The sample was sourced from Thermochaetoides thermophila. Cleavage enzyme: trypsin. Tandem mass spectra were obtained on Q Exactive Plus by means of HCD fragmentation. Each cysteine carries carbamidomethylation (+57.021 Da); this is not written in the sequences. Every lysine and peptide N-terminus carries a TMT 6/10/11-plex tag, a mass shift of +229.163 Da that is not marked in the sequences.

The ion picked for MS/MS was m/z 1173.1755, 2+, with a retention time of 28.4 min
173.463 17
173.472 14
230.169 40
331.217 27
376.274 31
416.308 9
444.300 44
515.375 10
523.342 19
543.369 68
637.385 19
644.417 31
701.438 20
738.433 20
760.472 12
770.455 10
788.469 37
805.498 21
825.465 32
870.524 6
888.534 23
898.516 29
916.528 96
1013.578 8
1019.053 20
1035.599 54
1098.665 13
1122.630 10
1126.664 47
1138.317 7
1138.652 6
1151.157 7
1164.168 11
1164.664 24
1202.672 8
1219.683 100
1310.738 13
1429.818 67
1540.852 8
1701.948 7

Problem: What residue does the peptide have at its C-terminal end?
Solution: Lysine, written K.

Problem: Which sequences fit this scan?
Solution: TLVTGSQPLPSPLSTNFK 0.99

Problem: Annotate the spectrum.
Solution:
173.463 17 n/a
173.472 14 n/a
230.169 40 tag ion
331.217 27 b1+
376.274 31 y1+
416.308 9 a2+
444.300 44 b2+
515.375 10 a3+
523.342 19 y2+
543.369 68 b3+
637.385 19 y3+
644.417 31 b4+
701.438 20 b5+
738.433 20 y4+
760.472 12 a6+
770.455 10 b6-H2O+
788.469 37 b6+
805.498 21 n/a
825.465 32 y5+
870.524 6 n/a
888.534 23 a7+
898.516 29 b7-H2O+
916.528 96 b7+
1013.578 8 b8+
1019.053 20 n/a
1035.599 54 y7+
1098.665 13 a9+
1122.630 10 y8+
1126.664 47 b9+
1138.317 7 n/a
1138.652 6 n/a
1151.157 7 n/a
1164.168 11 parent-H2O++
1164.664 24 parent-NH3++
1202.672 8 n/a
1219.683 100 y9+
1310.738 13 b11+
1429.818 67 y11+
1540.852 8 y12-NH3+
1701.948 7 n/a

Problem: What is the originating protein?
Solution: non-specific serine/threonine protein kinase (CTHT_0004130, G0RZT6, Chaetomium thermophilum), residues 282 to 299.